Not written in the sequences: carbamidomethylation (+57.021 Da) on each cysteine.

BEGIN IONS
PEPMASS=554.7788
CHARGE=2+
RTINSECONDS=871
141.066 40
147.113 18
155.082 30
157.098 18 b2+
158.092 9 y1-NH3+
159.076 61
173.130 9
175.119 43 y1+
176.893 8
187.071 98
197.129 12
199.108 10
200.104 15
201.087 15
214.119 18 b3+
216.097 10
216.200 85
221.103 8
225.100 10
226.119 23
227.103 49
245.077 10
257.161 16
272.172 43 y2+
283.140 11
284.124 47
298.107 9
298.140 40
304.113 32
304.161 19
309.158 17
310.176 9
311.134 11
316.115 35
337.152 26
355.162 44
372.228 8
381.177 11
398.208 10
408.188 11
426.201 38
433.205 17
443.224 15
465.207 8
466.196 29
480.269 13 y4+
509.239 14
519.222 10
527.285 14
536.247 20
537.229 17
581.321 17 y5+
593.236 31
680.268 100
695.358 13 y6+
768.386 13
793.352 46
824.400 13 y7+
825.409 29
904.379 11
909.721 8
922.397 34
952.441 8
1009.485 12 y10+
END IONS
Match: VGGAENTAHPR [high, 90%]
Mods: none
Mass error: +0.8 ppm
Matched intensity: 13%
Protein match: Insulin-like growth factor-binding protein 5 (IGFBP5, Q05717)
Taxon: Bos taurus
Observed mass: 1107.543 Da
Termini: one end was not made by the enzyme

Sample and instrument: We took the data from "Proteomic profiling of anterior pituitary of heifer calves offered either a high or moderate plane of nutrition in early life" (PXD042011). Species sampled: Bos taurus. The sample: material: anterior pituitary; time: 21 weeks of age. Proteolysis was carried out with trypsin. Acquisition: HCD on Q Exactive HF.